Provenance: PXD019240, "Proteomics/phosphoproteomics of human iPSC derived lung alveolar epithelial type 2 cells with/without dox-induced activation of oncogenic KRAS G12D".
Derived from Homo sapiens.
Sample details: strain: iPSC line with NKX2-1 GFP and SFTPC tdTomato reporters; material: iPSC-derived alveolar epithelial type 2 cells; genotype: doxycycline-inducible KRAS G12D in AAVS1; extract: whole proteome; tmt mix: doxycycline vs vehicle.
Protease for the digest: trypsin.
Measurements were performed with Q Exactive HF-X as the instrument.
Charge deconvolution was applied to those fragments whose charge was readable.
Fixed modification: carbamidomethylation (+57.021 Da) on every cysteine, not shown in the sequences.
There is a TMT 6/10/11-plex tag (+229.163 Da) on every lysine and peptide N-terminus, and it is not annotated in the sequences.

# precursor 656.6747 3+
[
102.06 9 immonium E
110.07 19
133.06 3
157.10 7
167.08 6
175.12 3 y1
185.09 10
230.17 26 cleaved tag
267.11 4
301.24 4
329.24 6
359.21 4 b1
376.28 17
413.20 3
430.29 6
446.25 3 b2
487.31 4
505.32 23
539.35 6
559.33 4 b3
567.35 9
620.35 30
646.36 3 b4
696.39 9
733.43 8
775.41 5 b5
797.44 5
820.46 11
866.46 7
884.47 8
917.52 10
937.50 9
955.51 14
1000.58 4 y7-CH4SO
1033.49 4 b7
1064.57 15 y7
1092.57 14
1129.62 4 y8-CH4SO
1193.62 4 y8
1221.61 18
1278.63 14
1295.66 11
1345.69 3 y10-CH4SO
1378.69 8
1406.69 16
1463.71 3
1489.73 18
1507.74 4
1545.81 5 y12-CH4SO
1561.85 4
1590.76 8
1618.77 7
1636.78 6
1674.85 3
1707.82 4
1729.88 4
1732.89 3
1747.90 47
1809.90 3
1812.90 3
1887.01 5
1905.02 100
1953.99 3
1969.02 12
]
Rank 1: ESLSEEEAQKM[Oxidation]GR [90%]
Share of listed intensity explained: 15%; Bond coverage: 8 of 12; Protein match: Serrate RNA effector molecule homolog (SRRT, Q9BXP5); Organism: Homo sapiens; Precursor neutral mass: 1967.002 Da; Order not shown by the fragments: A8-G12